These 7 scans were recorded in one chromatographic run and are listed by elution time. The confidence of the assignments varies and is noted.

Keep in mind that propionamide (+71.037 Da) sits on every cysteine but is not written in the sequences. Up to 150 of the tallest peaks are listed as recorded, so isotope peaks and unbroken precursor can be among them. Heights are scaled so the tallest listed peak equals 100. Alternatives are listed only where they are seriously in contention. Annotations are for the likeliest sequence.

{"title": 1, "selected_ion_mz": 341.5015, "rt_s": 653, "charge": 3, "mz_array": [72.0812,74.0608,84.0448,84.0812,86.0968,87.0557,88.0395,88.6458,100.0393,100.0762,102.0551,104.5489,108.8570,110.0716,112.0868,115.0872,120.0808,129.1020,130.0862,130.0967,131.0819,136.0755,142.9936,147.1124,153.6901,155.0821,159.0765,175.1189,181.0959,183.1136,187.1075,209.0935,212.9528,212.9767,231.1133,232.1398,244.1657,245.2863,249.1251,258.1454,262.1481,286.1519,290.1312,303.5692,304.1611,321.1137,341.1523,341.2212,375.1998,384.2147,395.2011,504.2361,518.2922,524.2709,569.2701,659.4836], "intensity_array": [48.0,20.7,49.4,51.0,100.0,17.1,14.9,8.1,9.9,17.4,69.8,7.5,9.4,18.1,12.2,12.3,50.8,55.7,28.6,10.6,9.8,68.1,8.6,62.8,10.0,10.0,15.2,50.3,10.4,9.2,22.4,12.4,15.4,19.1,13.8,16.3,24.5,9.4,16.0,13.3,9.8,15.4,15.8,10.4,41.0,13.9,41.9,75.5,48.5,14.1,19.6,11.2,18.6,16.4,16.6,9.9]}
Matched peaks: no assignments
Candidate: unknown

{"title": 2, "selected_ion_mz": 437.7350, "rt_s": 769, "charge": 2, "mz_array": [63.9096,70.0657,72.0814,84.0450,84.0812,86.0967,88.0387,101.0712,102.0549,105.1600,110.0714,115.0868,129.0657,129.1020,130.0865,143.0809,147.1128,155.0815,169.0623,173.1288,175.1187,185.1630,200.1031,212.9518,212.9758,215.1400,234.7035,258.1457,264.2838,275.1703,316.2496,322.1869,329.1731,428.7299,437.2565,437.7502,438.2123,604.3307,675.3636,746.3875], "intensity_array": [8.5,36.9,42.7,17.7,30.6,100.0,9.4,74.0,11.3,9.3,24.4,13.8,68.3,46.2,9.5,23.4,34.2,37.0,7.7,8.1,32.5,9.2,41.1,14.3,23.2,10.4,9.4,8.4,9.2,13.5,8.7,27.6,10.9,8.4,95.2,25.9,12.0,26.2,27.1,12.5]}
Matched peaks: y1 +K 147.1128, y2 +Q 275.1703, y5 +SLE 604.3307, y6 +A 675.3636, b2 +GA 129.0657, b3 +A 200.1031, y1-H2O 129.1020, y1-NH3 130.0865, y2-NH3 258.1457, a2 101.0712, p-H2O 2+ 428.7299, internal AA-CO 115.0868, internal AA 143.0809, immonium E-H2O 84.0450, immonium K-NH3 84.0812, immonium L/I 86.0967, immonium E 102.0549
Candidate: GAAASLEQK
Confidence in the match: medium

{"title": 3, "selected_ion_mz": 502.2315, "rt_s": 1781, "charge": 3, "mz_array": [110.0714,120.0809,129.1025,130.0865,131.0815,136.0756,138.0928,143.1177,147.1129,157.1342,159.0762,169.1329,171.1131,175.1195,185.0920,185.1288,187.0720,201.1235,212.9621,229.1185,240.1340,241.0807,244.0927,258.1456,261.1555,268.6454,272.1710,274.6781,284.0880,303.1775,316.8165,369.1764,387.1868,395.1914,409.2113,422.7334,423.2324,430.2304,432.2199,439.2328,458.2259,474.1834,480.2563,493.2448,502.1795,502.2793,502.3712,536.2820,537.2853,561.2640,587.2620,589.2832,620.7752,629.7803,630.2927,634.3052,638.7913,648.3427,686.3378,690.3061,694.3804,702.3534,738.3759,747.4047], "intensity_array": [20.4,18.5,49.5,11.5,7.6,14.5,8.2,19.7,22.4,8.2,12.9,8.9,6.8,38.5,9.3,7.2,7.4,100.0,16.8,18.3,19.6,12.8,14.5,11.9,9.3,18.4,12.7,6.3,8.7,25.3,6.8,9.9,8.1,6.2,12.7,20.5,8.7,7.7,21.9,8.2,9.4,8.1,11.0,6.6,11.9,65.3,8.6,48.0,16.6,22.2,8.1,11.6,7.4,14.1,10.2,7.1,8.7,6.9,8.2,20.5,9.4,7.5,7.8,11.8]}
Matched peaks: y1 +R 175.1195, y2 +Q 303.1775, y3 +E 432.2199, y4 +E 561.2640, y5 +E 690.3061, y10 2+ 638.7913, b2 +DL 229.1185, b6 686.3378, y10-H2O 2+ 629.7803, a2 201.1235, internal EKE-H2O 369.1764, internal EKE 387.1868, internal EKEA 458.2259
Candidate: DLEKEAEEEEQR
Confidence in the match: fairly high
Chemical formula: C60H97N17O28 | Explained intensity: 30%
Probable second peptide in the scan: AVTHALTATTPYTR, 3+, precursor 501.60. Ions: b2 171.1131, y3 439.2328, b5 480.2563, y4 536.2820, y6 738.3759

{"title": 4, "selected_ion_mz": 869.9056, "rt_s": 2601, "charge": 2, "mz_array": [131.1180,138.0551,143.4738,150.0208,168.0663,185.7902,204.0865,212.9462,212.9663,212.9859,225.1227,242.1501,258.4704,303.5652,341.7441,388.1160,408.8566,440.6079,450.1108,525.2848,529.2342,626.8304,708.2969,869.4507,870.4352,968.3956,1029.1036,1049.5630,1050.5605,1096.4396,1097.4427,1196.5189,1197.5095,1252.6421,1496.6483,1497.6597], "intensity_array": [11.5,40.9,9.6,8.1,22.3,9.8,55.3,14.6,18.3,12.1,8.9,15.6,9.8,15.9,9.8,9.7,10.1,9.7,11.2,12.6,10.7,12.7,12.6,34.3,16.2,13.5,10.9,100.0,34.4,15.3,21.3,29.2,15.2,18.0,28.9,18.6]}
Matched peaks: no assignments
Candidate: no reliable match

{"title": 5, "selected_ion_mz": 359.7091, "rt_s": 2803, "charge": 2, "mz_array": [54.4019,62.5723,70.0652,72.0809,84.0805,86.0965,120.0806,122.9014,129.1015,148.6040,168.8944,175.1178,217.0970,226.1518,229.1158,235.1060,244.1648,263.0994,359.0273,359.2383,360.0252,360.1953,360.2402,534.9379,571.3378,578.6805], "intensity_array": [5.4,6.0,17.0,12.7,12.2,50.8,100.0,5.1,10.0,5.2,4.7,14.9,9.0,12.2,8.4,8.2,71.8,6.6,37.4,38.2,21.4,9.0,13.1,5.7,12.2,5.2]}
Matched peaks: y2 +PK 244.1648, y1-H2O 129.1015, immonium P 70.0652, immonium K-NH3 84.0805
Candidate: KSTSAPK
Confidence in the match: very low

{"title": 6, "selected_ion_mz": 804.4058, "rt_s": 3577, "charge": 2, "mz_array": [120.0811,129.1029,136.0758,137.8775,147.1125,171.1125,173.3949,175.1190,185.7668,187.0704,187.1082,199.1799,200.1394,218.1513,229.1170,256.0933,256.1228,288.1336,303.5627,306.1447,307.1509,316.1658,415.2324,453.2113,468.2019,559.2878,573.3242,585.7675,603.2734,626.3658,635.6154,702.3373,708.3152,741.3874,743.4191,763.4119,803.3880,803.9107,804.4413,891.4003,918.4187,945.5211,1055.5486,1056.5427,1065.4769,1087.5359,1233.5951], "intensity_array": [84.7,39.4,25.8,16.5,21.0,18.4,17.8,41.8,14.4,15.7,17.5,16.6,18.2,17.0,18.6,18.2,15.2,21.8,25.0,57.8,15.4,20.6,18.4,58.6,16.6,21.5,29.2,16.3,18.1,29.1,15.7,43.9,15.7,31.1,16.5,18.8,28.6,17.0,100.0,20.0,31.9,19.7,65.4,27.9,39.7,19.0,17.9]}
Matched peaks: no assignments
Candidate: unidentified

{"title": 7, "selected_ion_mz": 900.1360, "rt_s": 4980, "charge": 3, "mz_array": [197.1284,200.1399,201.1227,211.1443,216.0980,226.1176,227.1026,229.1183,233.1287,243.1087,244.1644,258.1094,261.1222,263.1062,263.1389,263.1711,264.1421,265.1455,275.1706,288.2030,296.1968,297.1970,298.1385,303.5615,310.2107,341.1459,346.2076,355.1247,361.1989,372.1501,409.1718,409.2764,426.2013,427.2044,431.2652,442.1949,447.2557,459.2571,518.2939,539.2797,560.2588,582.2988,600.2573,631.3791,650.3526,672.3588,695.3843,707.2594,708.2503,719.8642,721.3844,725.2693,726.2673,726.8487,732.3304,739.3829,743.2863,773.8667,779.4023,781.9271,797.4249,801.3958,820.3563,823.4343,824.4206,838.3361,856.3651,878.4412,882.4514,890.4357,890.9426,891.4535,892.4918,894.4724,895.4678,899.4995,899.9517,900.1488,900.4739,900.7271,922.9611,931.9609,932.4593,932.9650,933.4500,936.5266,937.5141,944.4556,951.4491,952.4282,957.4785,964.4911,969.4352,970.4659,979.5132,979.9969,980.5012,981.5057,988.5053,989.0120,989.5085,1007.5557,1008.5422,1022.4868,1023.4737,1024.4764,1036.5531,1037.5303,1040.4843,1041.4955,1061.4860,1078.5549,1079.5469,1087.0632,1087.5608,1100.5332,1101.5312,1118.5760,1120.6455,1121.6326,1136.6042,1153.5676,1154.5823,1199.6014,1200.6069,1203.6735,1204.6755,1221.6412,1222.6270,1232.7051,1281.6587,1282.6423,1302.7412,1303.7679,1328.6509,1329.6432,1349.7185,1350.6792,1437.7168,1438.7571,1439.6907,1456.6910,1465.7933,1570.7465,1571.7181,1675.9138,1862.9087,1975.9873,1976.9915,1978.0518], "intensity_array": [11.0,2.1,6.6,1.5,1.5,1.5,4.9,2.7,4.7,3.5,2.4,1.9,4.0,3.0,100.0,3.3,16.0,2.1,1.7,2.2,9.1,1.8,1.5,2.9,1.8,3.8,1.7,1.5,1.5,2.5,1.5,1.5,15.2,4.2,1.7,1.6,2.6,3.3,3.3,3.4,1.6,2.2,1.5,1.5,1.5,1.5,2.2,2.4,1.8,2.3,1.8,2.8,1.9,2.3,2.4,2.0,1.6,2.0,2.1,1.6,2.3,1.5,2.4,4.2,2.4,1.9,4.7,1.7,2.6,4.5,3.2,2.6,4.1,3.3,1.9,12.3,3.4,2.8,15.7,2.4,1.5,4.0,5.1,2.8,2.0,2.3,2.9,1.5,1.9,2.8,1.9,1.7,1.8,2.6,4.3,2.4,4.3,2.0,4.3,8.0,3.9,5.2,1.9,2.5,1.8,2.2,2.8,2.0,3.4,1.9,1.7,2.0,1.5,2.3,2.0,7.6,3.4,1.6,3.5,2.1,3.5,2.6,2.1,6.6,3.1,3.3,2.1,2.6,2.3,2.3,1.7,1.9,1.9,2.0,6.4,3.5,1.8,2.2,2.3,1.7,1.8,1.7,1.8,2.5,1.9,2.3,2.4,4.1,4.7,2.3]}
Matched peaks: no assignments
Candidate: not identified

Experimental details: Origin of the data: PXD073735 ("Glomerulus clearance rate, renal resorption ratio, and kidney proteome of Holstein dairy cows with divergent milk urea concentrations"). The sample analysed here came from Bos taurus. Experimental condition: strain: German Holstein; material: kidney cortex and medulla; medium: total mixed ration, 15% crude protein. enzyme=trypsin. The instrument used was Q Exactive HF.